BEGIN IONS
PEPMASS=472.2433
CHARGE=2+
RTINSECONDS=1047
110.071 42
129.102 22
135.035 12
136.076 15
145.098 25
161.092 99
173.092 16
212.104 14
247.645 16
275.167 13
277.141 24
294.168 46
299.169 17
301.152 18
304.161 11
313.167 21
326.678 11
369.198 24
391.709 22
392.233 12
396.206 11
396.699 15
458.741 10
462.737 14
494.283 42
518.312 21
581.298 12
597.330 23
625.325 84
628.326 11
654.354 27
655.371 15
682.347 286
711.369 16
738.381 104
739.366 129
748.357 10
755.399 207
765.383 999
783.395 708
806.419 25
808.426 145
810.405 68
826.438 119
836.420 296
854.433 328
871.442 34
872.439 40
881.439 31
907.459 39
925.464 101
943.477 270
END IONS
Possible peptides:
1. HRVTMGTAA (98%)
Elemental formula: C38H66N14O12S; Mass error: +1.6 ppm; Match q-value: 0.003; Source protein: Complement C1q tumor necrosis factor-related protein 6 (C1QTNF6, Q9BXI9); Position in protein: 16-24; Organism: Homo sapiens; Observed mass: 942.472 Da; Order taken from the database: V3-T4
Marked peaks: 110.071 [Imm-H] | 145.098 [TA-CO internal] | 161.092 [y2] | 173.092 [TA internal] | 247.645 [b4^2+] | 277.141 [b2-NH3] | 294.168 [b2] | 301.152 [y4-H2O] | 304.161 [b5-H2O^2+] | 313.167 [b5^2+] | 494.283 [b4] | 597.330 [a5] | 625.325 [b5] | 654.354 [a6] | 682.347 [b6] | 755.399 [a7] | 765.383 [b7-H2O] | 783.395 [b7] | 806.419 [y8] | 826.438 [a8] | 836.420 [b8-H2O] | 854.433 [b8] | 943.477 [prec]

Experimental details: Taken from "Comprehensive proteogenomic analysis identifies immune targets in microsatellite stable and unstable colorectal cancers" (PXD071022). Sample from Homo sapiens. Sample conditions: material: primary tumor tissue (colon); clinical group: colorectal adenocarcinoma; extract: HLA class I peptides (W6/32 immunoprecipitation). The experiment did not involve protease digestion of the sample. MS used: Orbitrap Ascend.